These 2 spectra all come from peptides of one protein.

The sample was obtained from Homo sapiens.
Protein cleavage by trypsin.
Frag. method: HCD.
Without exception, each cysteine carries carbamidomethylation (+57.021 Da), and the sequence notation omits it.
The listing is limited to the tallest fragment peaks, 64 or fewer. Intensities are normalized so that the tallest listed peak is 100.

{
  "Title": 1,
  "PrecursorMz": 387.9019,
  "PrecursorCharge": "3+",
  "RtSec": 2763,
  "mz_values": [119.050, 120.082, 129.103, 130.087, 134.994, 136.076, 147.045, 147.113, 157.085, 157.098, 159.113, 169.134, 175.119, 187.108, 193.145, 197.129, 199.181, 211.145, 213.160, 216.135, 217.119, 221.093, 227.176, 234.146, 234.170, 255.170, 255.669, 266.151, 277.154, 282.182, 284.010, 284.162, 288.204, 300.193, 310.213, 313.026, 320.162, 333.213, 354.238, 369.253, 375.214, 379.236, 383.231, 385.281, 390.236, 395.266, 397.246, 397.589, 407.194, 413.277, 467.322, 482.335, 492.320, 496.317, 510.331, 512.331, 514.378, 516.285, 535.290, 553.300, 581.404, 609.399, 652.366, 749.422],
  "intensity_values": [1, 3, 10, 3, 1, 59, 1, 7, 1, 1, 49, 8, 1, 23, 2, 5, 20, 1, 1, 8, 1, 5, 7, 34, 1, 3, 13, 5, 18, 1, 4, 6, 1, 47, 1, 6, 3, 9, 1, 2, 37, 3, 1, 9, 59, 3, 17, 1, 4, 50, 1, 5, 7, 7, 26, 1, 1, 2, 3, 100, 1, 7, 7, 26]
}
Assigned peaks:
| m/z | ion |
|---|---|
| 147.113 | y1 +K |
| 234.146 | y2 +S |
| 333.213 | y3 +V |
| 390.236 | y4 +G |
| 553.300 | y5 +Y |
| 277.154 | y5²⁺ |
| 652.366 | y6 +V |
| 749.422 | y7 +P |
| 375.214 | y7²⁺ |
| 187.108 | b2 +SV |
| 300.193 | b3 +L |
| 413.277 | b4 +I |
| 510.331 | b5 +P |
| 609.399 | b6 +V |
| 129.103 | y1-H2O |
| 130.087 | y1-NH3 |
| 216.135 | y2-H2O |
| 217.119 | y2-NH3 |
| 535.290 | y5-H2O |
| 282.182 | b3-H2O |
| 395.266 | b4-H2O |
| 492.320 | b5-H2O |
| 159.113 | a2 |
| 385.281 | a4 |
| 482.335 | a5 |
| 581.404 | a6 |
| 157.098 | GV internal |
| 169.134 | PV-CO internal |
| 197.129 | PV internal |
| 199.181 | LI-CO internal |
| 211.145 | IP internal |
| 213.160 | VL internal |
| 221.093 | YG internal |
| 227.176 | LI internal |
| 310.213 | IPV internal |
| 320.162 | VYG internal |
| 407.194 | YGVS internal |
| 516.285 | PVYGV internal |
| 136.076 | Imm-Y |
Proposed sequence: SVLIPVYGVSK (99%)

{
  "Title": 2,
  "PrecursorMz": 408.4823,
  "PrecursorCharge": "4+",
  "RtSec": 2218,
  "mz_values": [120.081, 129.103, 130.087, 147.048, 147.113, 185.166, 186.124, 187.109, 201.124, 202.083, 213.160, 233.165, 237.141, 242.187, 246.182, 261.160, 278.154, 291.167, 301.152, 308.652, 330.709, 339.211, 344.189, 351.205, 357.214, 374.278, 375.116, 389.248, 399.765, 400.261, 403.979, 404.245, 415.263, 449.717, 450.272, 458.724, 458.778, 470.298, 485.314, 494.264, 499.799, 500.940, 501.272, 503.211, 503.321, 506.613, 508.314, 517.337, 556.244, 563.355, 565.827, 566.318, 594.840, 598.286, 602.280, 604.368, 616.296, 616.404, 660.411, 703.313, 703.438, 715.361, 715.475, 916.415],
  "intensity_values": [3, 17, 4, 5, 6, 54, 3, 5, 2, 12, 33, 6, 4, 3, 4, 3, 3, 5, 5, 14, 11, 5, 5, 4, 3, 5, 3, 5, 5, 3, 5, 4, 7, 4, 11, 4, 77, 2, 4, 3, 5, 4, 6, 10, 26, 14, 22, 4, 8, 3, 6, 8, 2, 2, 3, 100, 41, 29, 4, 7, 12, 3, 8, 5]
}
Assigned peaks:
| m/z | ion |
|---|---|
| 147.113 | y1 +K |
| 246.182 | y2 +V |
| 374.278 | y3 +K |
| 503.321 | y4 +E |
| 616.404 | y5 +I |
| 715.475 | y6 +V |
| 415.263 | y7²⁺ +N |
| 458.778 | y8²⁺ +S |
| 508.314 | y9²⁺ +V |
| 339.211 | y9³⁺ |
| 565.827 | y10²⁺ +D |
| 506.613 | y14³⁺ |
| 242.187 | b2 +LK |
| 357.214 | b3 +D |
| 501.272 | b5 +SG |
| 616.296 | b6 +D |
| 308.652 | b6²⁺ |
| 715.361 | b7 +V |
| 458.724 | b9²⁺ +SN |
| 129.103 | y1-H2O |
| 130.087 | y1-NH3 |
| 485.314 | y4-H2O |
| 499.799 | y9-NH3²⁺ |
| 598.286 | b6-H2O |
| 449.717 | b9-H2O²⁺ |
| 403.979 | precursor-H2O⁴⁺ |
| 185.166 | VI-CO internal |
| 187.109 | VS internal |
| 202.083 | SN internal |
| 213.160 | VI internal |
| 301.152 | VSN internal |
| 375.116 | DSGD internal |
| 470.298 | VIEK internal |
Proposed sequence: LKDSGDVSNVIEKVK (99%)

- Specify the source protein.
  Rho-related BTB domain-containing protein 3 (RHOBTB3, O94955).

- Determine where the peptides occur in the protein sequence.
  LKDSGDVSNVIEKVK (365-379), SVLIPVYGVSK (458-468).

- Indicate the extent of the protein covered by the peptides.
  Sequence coverage: 26/611 residues, 4%.